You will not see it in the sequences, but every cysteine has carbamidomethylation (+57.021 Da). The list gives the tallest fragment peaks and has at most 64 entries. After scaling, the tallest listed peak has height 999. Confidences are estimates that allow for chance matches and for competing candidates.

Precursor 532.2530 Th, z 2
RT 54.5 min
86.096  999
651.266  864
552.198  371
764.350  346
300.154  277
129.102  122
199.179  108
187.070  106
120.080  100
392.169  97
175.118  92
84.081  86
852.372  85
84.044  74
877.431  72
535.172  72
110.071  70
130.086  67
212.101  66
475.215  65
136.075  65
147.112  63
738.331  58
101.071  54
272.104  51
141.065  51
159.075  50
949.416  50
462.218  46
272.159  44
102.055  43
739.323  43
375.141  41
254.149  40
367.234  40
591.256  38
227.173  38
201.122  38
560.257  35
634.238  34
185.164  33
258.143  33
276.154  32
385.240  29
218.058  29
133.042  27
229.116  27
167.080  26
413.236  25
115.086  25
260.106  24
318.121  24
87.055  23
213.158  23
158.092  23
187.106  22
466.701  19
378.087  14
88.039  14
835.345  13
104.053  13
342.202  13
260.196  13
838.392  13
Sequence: ADLIVCGCR, probability 0.99
Modifications: only the fixed ones
Calculated mass: 1062.4950 Da
Error: -3.4 ppm
Cleavages seen: 6 of 8
Source protein: UspA domain-containing protein (MEDL_40570, A0A8S3TEA9)
Taxon: Mytilus edulis
Observed mass: 1062.491 Da
Order taken from the database: A1-D2, G7-C8
Annotated peaks: 175.118 = y1+; 392.169 = y3+; 552.198 = y4+; 651.266 = y5+; 764.350 = y6+; 877.431 = y7+; 187.070 = b2+; 300.154 = b3+; 413.236 = b4+; 158.092 = y1-NH3+; 318.121 = y2-NH3+; 375.141 = y3-NH3+; 535.172 = y4-NH3+; 634.238 = y5-NH3+; 159.075 = a2+; 272.159 = a3+; 385.240 = a4+; 185.164 = int IV-CO; 199.179 = int LI-CO; 201.122 = int DL-CO; 213.158 = int IV; 218.058 = int CG; 227.173 = int LI; 229.116 = int DL; 260.106 = int VC; 342.202 = int DLI; 378.087 = int CGC; 86.096 = imm(L/I); 88.039 = imm(D); 133.042 = imm(C(cam))

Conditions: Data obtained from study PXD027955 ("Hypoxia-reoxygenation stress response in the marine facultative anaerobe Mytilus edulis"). The sample comes from Mytilus edulis. Recorded for this sample: material: digestive gland mitochondria; extract: phosphoprotein enrichment; treatment: hypoxia-reoxygenation (10 min anoxia, 15 min reoxygenation). Digestion enzyme: trypsin. Analysis was carried out on Q Exactive.